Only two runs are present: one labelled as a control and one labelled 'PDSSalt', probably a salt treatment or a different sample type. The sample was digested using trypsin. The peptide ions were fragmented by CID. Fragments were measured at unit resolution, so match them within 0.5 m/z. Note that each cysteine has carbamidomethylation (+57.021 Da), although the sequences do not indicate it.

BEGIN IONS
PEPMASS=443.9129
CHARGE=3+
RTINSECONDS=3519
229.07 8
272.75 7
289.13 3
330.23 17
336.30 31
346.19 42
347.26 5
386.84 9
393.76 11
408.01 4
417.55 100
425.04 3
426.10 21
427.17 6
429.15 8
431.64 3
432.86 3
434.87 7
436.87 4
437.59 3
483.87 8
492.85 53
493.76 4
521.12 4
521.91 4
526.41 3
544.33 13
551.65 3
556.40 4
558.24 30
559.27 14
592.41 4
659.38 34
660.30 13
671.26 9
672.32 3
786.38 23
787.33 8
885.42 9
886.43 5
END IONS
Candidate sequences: {"VESEILDVVGAAK": "near certain"}
Modifications: none | Chemical formula: C58H100N14O21 | Backbone bonds with an ion: 7 of 12 | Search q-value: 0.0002 | Residues the ladder does not order: V1-E2, S3-I5
Peak identities: 289.13 y3 +AAK, 346.19 y4 +G, 544.33 y6 +VV, 272.75 y6²⁺, 659.38 y7 +D, 330.23 y7²⁺, 386.84 y8²⁺ +L, 229.07 b2 +VE, 558.24 b5 +SEI, 671.26 b6 +L, 336.30 b6²⁺, 786.38 b7 +D, 393.76 b7²⁺, 492.85 b9²⁺ +VV, 592.41 b12²⁺ +GAA, 483.87 b9-H2O²⁺, 885.42 b8 or y9, 559.27 b5+i, 660.30 y7+i, 672.32 b6+i, 787.33 b7+i